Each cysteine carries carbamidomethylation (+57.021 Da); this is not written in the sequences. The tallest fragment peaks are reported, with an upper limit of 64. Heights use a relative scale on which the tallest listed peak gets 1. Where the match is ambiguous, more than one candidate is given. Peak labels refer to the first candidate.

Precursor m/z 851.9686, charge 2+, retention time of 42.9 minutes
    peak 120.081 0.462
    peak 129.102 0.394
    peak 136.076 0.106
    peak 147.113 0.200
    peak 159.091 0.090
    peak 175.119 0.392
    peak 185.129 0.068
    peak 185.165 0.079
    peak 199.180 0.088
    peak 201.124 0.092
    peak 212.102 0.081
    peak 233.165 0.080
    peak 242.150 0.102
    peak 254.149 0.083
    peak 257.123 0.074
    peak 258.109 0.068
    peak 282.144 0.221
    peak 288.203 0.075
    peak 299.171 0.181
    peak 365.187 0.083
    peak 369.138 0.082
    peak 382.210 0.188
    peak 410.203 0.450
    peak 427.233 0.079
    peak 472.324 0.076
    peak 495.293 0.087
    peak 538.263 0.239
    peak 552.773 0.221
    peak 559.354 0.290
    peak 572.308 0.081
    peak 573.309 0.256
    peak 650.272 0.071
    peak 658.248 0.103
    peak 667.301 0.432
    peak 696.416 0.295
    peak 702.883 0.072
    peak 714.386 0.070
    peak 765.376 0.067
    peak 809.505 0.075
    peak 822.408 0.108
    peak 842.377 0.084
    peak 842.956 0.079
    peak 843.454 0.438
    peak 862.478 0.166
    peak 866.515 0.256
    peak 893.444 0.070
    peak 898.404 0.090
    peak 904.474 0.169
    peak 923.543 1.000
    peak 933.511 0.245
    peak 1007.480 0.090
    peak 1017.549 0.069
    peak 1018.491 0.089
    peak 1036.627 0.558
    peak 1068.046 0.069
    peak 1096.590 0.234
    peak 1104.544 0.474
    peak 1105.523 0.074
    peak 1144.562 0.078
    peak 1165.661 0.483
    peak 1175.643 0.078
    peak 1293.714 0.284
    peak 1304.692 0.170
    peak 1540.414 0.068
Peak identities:
  175.119 y1
  185.129 internal AL
  242.150 internal LQ
  254.149 a3
  257.123 internal QQ
  258.109 internal QE
  282.144 b3
  288.203 y2
  299.171 internal GLQ
  382.210 a4
  410.203 b4
  472.324 y4
  538.263 b5
  559.354 y5
  650.272 b6-NH3
  667.301 b6
  696.416 y6
  702.883 y13-NH3++
  809.505 y7
  842.956 precursor-H2O++
  843.454 precursor-NH3++
  866.515 y8
  923.543 y9
  1036.627 y10
  1144.562 b11
  1165.661 y11
  1293.714 y12
Match: (-17.03)-QGLQQELGGLHSALLR
Assignment confidence: 0.99
Modified residues: cyclisation to pyroglutamate on the N-terminus
Chemical formula: C74H123N23O23
Calculated mass: 1701.9162 Da
Error: +3.8 ppm
Intensity explained: 56%
Bond coverage: 12 of 15
Source protein: Integrator complex subunit 2 (INTS2, Q9H0H0)
Residues whose order the peaks leave open: Q1-L3, A13-L14

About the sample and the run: This one is from Homo sapiens. Sample conditions: run type: fraction series; strain: Hep3B; material: cells; health: hepatocellular carcinoma; method: Q Exactive, data-dependent LC-MS/MS; fraction: fraction 12. Fragmentation mode: HCD.